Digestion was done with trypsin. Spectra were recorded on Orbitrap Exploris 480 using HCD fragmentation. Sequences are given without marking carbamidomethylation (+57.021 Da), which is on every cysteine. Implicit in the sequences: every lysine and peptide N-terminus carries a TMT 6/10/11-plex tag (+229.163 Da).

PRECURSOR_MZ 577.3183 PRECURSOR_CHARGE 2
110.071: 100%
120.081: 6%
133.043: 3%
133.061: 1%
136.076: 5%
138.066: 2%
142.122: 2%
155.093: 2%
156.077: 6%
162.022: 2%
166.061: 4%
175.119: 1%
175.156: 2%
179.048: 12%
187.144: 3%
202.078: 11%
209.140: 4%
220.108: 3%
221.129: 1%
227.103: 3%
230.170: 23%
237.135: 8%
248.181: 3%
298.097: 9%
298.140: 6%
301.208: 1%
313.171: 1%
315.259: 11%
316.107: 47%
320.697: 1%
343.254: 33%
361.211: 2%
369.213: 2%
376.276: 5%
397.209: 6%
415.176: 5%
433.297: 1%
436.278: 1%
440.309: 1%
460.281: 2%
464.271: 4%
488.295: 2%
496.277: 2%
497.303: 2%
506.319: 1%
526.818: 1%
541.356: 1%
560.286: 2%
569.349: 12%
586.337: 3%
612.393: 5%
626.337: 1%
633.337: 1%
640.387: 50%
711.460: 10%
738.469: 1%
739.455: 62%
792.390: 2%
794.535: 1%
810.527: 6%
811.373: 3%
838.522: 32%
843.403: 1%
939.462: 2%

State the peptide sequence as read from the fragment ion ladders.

Precursor neutral mass is 1152.622 Da (m/z 577.3183, charge state 2+).

Reading from the C-terminal end, the y series starts at water plus a proton (19.018):
y1 179.048: +160.030 = C(+57.02)
y2 316.107: +137.059 = H
y3 415.176: +99.069 = V
y ion 811.373: +396.197 = a gap, not read here
Subtracting the last y ion from MH+: 342.26 = L/I with the terminal +229.16

We read the b series from the N-terminus, starting from a proton (1.007):
b1 343.254: +342.247 = L/I with the terminal +229.16
b2 440.309: +97.055 = P
b3 569.349: +129.040 = E
b4 640.387: +71.038 = A
b5 739.455: +99.068 = V
b6 838.522: +99.067 = V
What is left from the last b ion to MH+ less water: 297.10 = maybe C(+57.02) + H; order not shown

LPEAVVHC, calculated mass 1152.616 Da, is the peptide that was matched. The masses do not tell L from I, so that choice is not read from the ladders.

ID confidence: probable, 90%
Peak assignments: 179.05 y1, 316.11 y2, 415.18 y3, 811.37 y7, 343.25 b1, 440.31 b2, 569.35 b3, 640.39 b4, 739.46 b5, 838.52 b6, 488.30 b7²⁺, 298.10 y2-H2O, 315.26 a1, 541.36 a3, 612.39 a4, 711.46 a5, 810.53 a6, 209.14 VH-CO internal, 227.10 PE internal, 237.14 VH internal, 298.14 PEA internal, 397.21 PEAV internal, 496.28 PEAVV internal, 633.34 PEAVVH internal, 110.07 imm. H, 133.04 imm. C(cam), 230.17 tag ion